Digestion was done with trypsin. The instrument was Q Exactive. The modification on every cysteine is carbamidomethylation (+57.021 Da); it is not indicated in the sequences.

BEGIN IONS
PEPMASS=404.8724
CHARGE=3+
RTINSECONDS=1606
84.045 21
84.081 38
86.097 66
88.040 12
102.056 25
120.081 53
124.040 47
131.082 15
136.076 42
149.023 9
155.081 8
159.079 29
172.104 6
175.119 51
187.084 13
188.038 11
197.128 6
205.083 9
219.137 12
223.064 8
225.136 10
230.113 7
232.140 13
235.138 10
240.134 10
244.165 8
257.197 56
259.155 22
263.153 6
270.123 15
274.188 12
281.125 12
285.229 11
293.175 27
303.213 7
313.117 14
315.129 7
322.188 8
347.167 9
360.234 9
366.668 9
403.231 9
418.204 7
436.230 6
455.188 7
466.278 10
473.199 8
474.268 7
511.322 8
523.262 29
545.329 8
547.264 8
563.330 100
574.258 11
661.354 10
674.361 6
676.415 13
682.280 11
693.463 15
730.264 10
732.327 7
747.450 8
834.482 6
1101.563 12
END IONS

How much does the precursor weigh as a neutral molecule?
Applying (m/z − 1.00728) × 3 yields 1211.595 Da.

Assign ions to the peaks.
{"175.119": "y1 +R", "303.213": "y2 +K", "466.278": "y3 +Y", "563.330": "y4 +P", "676.415": "y5 +L", "747.450": "y6 +A", "834.482": "y7 +S", "315.129": "b4-CH4SO", "473.199": "b6-CH4SO", "84.081": "immonium K-NH3", "86.097": "immonium L/I", "136.076": "immonium Y"}

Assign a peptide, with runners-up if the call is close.
#1 GM(ox)SSSALPYKR 99%

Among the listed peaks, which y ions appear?
y1, y2, y3, y4, y5, y6 and y7.